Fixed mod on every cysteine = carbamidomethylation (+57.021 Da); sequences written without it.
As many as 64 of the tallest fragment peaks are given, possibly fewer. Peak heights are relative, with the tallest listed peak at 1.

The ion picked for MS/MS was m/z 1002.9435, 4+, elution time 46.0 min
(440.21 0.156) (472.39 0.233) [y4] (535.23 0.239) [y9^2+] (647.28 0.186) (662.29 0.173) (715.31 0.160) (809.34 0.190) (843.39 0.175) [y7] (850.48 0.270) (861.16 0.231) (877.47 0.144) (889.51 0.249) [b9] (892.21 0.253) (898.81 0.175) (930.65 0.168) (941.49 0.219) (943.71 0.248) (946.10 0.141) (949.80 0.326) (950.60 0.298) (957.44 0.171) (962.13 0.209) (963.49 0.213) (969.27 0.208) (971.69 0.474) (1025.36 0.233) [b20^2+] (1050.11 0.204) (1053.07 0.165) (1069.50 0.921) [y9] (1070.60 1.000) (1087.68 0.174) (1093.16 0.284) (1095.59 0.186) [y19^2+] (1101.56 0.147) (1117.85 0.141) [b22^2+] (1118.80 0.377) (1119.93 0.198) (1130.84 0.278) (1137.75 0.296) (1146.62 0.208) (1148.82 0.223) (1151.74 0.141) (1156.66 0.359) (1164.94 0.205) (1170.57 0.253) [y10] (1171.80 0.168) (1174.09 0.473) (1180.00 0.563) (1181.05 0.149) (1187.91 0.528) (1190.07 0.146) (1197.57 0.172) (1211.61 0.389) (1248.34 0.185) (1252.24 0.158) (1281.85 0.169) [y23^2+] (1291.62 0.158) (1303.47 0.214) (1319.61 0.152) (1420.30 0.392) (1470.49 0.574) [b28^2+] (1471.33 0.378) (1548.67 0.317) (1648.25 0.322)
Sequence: ETEVSKGSAESPDEGITTTEGEGECEQTPEELEPVEK picked at isotope +1 (0.60); else ETEVSKGSAESPDEGITTTEGEGECEQ[Deamidated]TPEELEPVEK (0.05); else none of these (0.35)

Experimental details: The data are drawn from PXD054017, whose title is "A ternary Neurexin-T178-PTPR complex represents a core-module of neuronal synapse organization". Species in the dataset: Mus musculus and Rattus norvegicus. Multi-epitope affinity purifications with many antibodies against synaptic proteins, using solubilized mouse brain membranes, were analysed by label-free MS to map trans-synaptic protein networks; IgG and target-knockout APs serve as negative controls. Knockdown of the tetraspanin T178B in cultured neurons tested its role in the Neurexin-T178-PTPR core module. Recorded for this sample: material: brain membrane fraction; treatment: affinity purification with anti-GBRG2; method: Orbitrap Elite, CID top10. Digestion enzyme: trypsin. Fragment masses are of low resolution, good to about 0.5 m/z.